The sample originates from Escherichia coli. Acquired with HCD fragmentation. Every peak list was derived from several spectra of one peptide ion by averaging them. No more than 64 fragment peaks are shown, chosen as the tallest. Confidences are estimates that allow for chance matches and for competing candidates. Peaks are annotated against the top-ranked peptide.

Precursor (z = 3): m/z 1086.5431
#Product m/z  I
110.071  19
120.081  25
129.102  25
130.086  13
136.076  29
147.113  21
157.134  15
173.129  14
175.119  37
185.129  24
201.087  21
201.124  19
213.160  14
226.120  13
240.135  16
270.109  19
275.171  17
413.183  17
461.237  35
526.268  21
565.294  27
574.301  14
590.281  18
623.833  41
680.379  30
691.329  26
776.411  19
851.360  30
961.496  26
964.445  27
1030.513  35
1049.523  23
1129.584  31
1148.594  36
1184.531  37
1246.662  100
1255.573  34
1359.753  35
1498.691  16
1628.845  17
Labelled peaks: 110.071 imm(H), 120.081 imm(F), 129.102 y1-18, 130.086 y1-17, 136.076 imm(Y), 147.113 y1, 157.134 int LA-28, 173.129 int SI-28, 185.129 int LA, 201.087 int AE, 201.124 int SI, 213.160 int VL, 275.171 y2, 413.183 b4, 461.237 y4, 526.268 b5, 565.294 b12-18(2+), 574.301 b12(2+), 590.281 y5, 623.833 b13(2+), 680.379 b14(2+), 691.329 y6, 776.411 b7, 851.360 y7, 961.496 b10, 964.445 y8, 1030.513 b11-18, 1049.523 y31(3+), 1129.584 b12-18, 1184.531 y10, 1246.662 b13, 1255.573 y11, 1359.753 b14, 1498.691 y14, 1628.845 b17-18
Peptide: Q(-17.03)PFGLLHGGASVVLAESIGSVAGYLC(+57.02)TEGEQK (0.99)
Modified residues: cyclisation to pyroglutamate on Q1 and carbamidomethylation on C26
Bond coverage: 18 of 31
Organism: Escherichia coli
Order not fixed by the main ion series: P2-G4, L6-H7, G8-A10, S11-V12, A15-I18, G19-V21, G23-Y24, G29-E30